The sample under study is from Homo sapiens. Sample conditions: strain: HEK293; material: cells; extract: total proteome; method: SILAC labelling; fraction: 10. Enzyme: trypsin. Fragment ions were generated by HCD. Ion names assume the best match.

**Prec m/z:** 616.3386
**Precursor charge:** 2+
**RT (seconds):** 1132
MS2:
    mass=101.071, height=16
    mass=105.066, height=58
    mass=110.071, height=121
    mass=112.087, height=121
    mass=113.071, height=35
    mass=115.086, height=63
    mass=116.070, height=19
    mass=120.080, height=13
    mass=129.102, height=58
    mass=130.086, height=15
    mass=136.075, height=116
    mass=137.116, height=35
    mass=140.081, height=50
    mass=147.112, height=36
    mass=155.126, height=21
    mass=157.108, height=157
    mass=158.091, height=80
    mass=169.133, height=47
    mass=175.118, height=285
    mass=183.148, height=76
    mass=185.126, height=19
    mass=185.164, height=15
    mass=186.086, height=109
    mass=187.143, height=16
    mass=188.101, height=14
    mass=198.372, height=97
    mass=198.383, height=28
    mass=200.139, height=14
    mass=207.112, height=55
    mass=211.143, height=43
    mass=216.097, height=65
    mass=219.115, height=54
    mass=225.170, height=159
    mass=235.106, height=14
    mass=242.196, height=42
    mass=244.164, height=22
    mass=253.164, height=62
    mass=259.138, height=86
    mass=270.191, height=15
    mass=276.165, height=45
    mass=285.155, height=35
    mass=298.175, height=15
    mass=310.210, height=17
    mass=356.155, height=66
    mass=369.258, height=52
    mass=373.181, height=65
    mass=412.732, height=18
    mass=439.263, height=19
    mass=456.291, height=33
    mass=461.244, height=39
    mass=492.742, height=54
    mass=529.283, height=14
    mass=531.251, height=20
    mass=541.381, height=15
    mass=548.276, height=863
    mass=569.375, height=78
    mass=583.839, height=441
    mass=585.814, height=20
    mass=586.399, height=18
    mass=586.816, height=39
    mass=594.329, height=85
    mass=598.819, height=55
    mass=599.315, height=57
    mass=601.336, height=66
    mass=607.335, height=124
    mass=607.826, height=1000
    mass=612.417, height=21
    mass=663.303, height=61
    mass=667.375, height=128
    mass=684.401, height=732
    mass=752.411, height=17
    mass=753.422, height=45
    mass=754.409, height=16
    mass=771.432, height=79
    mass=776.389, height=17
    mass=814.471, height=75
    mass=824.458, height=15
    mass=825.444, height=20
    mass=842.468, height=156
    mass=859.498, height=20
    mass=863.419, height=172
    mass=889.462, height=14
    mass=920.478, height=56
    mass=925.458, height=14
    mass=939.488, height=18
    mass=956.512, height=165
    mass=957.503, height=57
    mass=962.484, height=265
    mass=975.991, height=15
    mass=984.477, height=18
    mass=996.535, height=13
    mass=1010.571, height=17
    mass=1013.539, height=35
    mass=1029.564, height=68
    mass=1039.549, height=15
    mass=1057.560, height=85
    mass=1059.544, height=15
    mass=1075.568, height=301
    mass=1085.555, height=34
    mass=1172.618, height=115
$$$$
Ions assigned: 112.09 is R-NH3 immonium; 157.11 is y1-H2O; 158.09 is y1-NH3; 175.12 is y1; 186.09 is internal AN; 188.10 is internal NT-CO; 216.10 is internal NT; 242.20 is a2; 253.16 is b2-NH3; 259.14 is y2-NH3; 270.19 is b2; 276.17 is y2; 369.26 is b3; 373.18 is y3-NH3; 412.73 is b8-H2O^2; 439.26 is b4-NH3; 456.29 is b4; 461.24 is y4; 529.28 is b10^2; 531.25 is y5-NH3; 541.38 is a5; 548.28 is y5; 569.38 is b5; 607.34 is p-H2O^2; 607.83 is p-NH3^2; 663.30 is y6; 667.38 is b6-NH3; 684.40 is b6; 753.42 is b7-H2O; 754.41 is b7-NH3; 771.43 is b7; 776.39 is y7; 814.47 is a8; 824.46 is b8-H2O; 825.44 is b8-NH3; 842.47 is b8; 863.42 is y8; 939.49 is b9-NH3; 956.51 is b9; 962.48 is y9; 1029.56 is a10; 1039.55 is b10-H2O; 1057.56 is b10; 1075.57 is y10
ID: RIVSLDSANTR (0.99)
Chemical formula: C50H90N18O18 | Theoretical neutral mass: 1230.6680 Da | Error: -4.4 ppm | Explained intensity: 68% | From protein: Ras GTPase-activating protein nGAP (RASAL2, Q9UJF2) | Position in protein: 1088-1098 | Organism: Homo sapiens | Order not shown by the fragments: none